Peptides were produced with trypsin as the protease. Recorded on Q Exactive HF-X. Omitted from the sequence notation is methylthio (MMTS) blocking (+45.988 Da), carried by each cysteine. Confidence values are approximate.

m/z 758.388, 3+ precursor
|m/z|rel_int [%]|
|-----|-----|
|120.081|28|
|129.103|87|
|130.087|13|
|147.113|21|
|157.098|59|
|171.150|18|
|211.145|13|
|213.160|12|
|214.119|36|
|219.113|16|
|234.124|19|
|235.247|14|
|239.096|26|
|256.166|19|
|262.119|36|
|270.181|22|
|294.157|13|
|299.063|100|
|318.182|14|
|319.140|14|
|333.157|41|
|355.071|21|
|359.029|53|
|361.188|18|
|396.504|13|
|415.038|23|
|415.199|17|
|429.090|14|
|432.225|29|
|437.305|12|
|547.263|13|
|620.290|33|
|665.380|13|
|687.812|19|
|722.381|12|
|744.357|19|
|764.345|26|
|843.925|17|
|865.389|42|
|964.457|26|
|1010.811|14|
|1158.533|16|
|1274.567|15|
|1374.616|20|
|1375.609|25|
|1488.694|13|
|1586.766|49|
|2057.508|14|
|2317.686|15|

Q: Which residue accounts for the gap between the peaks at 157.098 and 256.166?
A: Observed 99.068, residue mass 99.068, matched to valine (V).

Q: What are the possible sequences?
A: GVVNFAVVITDGHVTGSPCGGIK
Posterior probability: 99%
Competing matches: none close

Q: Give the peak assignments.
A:
a_2	129.10
b_2	157.10
y_16	1586.77
y_9	865.39
internal NFA	333.16
internal VN	214.12
y_5++	262.12
y_6	620.29
internal VNFA	432.23
imm F	120.08
y_8	764.35
y_10	964.46
y_14 isotope	1375.61
internal AVV	270.18
y_1	147.11
y_14	1374.62
b_3	256.17
y_15++	744.36
y_14++	687.81
internal VNF	361.19
y_12	1158.53
internal FA	219.11
internal FAV	318.18
y_1-NH3	130.09
internal GHV	294.16
internal VI	213.16